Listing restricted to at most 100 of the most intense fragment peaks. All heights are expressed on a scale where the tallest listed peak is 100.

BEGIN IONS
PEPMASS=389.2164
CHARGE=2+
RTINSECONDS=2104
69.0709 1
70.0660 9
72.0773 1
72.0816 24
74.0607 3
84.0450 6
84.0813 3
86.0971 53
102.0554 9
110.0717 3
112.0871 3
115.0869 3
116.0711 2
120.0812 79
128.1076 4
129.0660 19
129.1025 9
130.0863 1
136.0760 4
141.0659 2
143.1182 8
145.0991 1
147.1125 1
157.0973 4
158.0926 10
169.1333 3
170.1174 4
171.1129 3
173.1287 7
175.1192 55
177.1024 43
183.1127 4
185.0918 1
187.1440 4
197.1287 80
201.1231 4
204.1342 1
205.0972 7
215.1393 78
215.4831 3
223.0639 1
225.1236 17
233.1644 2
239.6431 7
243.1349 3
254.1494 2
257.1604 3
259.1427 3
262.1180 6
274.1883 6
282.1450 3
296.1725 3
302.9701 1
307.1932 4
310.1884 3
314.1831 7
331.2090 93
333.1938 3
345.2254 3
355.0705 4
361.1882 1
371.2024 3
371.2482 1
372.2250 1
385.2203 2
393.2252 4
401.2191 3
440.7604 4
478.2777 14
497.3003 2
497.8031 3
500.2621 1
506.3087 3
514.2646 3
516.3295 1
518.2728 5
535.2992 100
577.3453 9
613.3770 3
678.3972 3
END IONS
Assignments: 175.1192 y(1) +R, 274.1883 y(2) +V, 331.2090 y(3) +G, 478.2777 y(4) +F, 239.6431 y(4)++, 535.2992 y(5) +G, 243.1349 b(2) +EI, 158.0926 y(1)-NH3, 257.1604 y(2)-NH3, 314.1831 y(3)-NH3, 518.2728 y(5)-NH3, 225.1236 b(2)-H2O, 282.1450 b(3)-H2O, 102.0554 a(1), 215.1393 a(2), 129.1025 int GV-CO, 143.1182 int IG-CO, 157.0973 int GV, 171.1129 int IG, 177.1024 int GF-CO, 205.0972 int GF, 262.1180 int GFG, 361.1882 int GFGV, 72.0816 Imm-V, 84.0450 Imm-E-H2O, 86.0971 Imm-L/I, 112.0871 Imm-R-NH3, 120.0812 Imm-F
Sequence: EIGFGVR, probability 99%
Modified residues: none
Molecular formula: C35H56N10O10
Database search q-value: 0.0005
Source protein: SnoaL-like domain-containing protein (FRAAL3378, Q0RKD6)
Residues: 187-193
Protein's organism: Frankia alni
Probably co-isolated: VTALFAR, 2+, precursor 389.23. Ions: 201.1231 b(2), 393.2252 y(3), 506.3087 y(4), 577.3453 y(5), 678.3972 y(6)

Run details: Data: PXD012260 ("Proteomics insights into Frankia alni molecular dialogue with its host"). The sample was obtained from Frankia alni ACN14a. The sample: strain: ACN14a. The enzyme used for digestion was trypsin. Analysis was carried out on Q Exactive.